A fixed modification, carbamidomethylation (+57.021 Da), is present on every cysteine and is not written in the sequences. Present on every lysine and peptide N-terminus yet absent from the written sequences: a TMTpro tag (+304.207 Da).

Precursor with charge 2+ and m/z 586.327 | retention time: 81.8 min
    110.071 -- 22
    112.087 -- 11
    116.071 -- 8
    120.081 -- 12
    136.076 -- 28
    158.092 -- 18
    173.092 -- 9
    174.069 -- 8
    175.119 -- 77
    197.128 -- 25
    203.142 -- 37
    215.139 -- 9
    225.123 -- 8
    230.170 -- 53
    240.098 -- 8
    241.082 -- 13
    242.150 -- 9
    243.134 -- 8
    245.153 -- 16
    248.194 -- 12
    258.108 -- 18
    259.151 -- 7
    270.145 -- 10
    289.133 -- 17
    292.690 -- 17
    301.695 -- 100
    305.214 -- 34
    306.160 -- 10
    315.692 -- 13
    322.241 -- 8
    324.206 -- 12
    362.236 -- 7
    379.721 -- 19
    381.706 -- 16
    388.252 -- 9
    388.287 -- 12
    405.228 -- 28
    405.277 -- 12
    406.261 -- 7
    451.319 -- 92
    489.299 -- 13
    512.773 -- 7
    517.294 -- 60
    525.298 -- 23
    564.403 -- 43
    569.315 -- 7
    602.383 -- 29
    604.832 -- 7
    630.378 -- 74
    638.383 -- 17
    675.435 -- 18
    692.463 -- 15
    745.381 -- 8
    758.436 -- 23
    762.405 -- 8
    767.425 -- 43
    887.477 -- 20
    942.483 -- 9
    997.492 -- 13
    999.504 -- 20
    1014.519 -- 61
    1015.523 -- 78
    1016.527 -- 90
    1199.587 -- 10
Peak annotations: 175.119 [y1 +R]; 306.160 [y2 +M]; 405.228 [y3 +V]; 362.236 [b1 +G]; 525.298 [b2 +Y]; 638.383 [b3 +I]; 767.425 [b4 +E]; 158.092 [y1-NH3]; 289.133 [y2-NH3]; 112.087 [imm R-NH3]; 136.076 [imm Y]; 305.214 [tag ion]
Putative peptide: GYIEVMR (prob. 99%)
Modifications: only the fixed ones
Chemical formula: C46[13C]7H87N11[15N]2O14S
Calculated monoisotopic mass: 1170.6392 Da
Backbone bonds with an ion: 6 of 6
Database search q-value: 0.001
From protein: Protein phosphatase 1 regulatory subunit 12C (PPP1R12C, Q9BZL4)
Location: 238-244
Taxon: Homo sapiens
Observed mass: 1170.639 Da
Residues the ladder does not order: none

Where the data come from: Source organism: Homo sapiens. Peptides were produced with trypsin as the protease. Note that the data were acquired on Orbitrap Exploris 480 with HCD fragmentation.